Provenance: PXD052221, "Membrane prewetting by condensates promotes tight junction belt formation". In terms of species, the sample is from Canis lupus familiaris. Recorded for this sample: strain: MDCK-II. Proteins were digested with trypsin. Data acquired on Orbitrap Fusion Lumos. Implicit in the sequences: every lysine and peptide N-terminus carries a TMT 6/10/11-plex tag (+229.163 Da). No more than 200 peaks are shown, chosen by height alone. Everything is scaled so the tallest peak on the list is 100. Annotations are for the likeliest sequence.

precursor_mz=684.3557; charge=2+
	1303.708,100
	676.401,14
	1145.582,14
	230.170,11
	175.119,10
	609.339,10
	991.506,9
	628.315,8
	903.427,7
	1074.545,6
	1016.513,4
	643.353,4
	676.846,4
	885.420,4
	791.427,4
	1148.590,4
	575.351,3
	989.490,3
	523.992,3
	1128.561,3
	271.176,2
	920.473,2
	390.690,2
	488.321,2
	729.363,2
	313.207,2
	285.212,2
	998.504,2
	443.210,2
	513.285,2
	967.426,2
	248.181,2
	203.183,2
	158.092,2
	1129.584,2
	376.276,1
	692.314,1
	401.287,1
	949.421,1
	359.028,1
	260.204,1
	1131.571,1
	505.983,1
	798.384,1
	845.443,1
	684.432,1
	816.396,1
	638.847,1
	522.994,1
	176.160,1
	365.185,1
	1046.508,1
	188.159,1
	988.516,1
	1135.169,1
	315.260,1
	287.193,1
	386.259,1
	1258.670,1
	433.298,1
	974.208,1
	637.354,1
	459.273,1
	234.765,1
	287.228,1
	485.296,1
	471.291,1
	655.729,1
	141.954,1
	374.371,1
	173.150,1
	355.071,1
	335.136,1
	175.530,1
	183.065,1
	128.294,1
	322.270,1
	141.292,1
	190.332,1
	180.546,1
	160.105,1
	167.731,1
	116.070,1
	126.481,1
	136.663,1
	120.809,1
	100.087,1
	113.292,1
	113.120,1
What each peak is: 175.12 (y1) | 401.29 (y3) | 488.32 (y4) | 575.35 (y5) | 676.40 (y6) | 791.43 (y7) | 920.47 (y8) | 991.51 (y9) | 692.31 (b4) | 967.43 (b7) | 158.09 (y1-NH3) | 271.18 (y2-NH3) | 471.29 (y4-NH3) | 513.29 (b3-CH4SO) | 628.32 (b4-CH4SO) | 729.36 (b5-CH4SO) | 816.40 (b6-CH4SO) | 903.43 (b7-CH4SO) | 949.42 (b7-H2O) | 1016.51 (b8-CH4SO) | 230.17 (cleaved tag)
Interpretation: M[Oxidation]AEDTSSILR - 99%
Elemental formula: C53[13C]4H99N14[15N]O21S | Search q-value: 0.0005